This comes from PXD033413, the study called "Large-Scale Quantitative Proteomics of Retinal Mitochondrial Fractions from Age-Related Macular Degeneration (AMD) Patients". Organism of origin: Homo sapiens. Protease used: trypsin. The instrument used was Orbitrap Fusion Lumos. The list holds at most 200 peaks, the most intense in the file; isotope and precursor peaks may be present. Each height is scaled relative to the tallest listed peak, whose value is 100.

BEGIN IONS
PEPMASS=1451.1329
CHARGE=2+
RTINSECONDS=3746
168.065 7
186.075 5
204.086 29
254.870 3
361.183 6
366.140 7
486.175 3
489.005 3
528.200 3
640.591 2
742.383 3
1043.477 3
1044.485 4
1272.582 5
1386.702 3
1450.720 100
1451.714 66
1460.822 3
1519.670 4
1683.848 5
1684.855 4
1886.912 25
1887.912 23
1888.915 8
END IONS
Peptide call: LAN[+1216.4229]LTQGEDQYYLR isolated at M+1
Probability correct: 0.90
PTMs: an N-glycan of composition HexNAc2Hex5 on N3
Chemical formula: C120H190N22O60
Monoisotopic mass: 2899.2493 Da
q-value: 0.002
Neutral mass: 2900.251 Da (M+1 peak)
Fragment assignments:
- 168.065: oxonium HexNAc-2H2O
- 186.075: oxonium HexNAc-H2O
- 204.086: oxonium HexNAc
- 366.140: oxonium HexHexNAc
- 528.200: oxonium Hex2HexNAc
- 742.383: y5
- 1043.477: y8
- 1044.485: y8 M+1
- 1272.582: y10
- 1683.848: Y0
- 1684.855: Y0 M+1
- 1886.912: Y1
- 1887.912: Y1 M+1
- 1888.915: Y1 M+2